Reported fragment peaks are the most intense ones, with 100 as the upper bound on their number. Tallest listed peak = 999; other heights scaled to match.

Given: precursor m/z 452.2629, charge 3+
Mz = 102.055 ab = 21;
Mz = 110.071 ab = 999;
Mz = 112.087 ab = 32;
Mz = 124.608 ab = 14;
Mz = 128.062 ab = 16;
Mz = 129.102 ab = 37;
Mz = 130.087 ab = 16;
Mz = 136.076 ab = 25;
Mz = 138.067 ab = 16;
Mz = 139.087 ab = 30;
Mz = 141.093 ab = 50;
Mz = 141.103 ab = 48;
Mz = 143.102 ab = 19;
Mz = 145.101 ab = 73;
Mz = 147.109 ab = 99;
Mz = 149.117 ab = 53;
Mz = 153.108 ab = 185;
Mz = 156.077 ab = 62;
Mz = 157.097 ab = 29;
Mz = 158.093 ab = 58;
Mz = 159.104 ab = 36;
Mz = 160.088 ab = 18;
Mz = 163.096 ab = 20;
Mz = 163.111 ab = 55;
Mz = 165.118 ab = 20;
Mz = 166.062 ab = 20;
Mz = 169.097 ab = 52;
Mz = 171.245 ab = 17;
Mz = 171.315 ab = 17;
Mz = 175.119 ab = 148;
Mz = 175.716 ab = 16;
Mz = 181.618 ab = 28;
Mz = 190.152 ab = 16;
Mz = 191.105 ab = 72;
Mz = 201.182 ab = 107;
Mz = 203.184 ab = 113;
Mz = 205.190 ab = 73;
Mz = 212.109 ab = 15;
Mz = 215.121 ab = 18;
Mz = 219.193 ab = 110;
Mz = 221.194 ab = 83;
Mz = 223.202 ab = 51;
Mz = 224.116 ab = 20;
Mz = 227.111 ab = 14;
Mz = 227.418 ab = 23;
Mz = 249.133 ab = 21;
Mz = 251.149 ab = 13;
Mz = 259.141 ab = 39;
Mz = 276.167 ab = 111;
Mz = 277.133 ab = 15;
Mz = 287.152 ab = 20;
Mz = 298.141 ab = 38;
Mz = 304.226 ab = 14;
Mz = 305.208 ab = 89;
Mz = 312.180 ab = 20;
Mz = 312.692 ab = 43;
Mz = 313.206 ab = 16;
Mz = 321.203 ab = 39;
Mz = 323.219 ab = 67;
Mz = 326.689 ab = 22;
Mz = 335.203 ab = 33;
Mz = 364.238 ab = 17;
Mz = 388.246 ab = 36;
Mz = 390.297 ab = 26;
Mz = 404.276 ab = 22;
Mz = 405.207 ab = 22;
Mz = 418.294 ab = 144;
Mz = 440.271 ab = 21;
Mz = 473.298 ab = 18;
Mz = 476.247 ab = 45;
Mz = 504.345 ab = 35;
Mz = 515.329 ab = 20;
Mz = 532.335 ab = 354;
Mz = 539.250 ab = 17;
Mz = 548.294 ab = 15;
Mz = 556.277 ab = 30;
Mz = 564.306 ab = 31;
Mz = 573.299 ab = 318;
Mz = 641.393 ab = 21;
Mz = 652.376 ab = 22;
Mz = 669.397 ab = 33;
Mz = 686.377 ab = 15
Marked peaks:
- 102.055: imm(E)
- 110.071: imm(H)
- 112.087: imm(R-17)
- 141.103: internal PA-28
- 158.093: y1-17
- 169.097: internal PA
- 175.119: y1
- 251.149: internal HL
- 259.141: y2-17
- 276.167: y2
- 287.152: y5^2
- 298.141: internal PAE
- 326.689: b3-17^2
- 335.203: b3^2
- 390.297: a1
- 405.207: y3
- 418.294: b1
- 440.271: b5^2
- 476.247: y4
- 504.345: a2
- 532.335: b2
- 556.277: y5-17
- 573.299: y5
- 641.393: a3
- 652.376: b3-17
- 669.397: b3
- 686.377: y6
Peptide matches:
  (itraq8)-INHLPAETR (confidence 0.99)
Modified residues: an iTRAQ 8-plex tag on the N-terminus
Elemental formula: C52[13C]7H99N18[15N]O17
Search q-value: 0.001
Precursor neutral mass: 1353.767 Da
Order taken from the database: none

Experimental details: Sample source (organism): Capra hircus. The sample: strain: Anhui white goat; material: ovary; itraq mix: prepubertal and pubertal ovaries. Proteolysis: trypsin. The instrument was Q Exactive HF.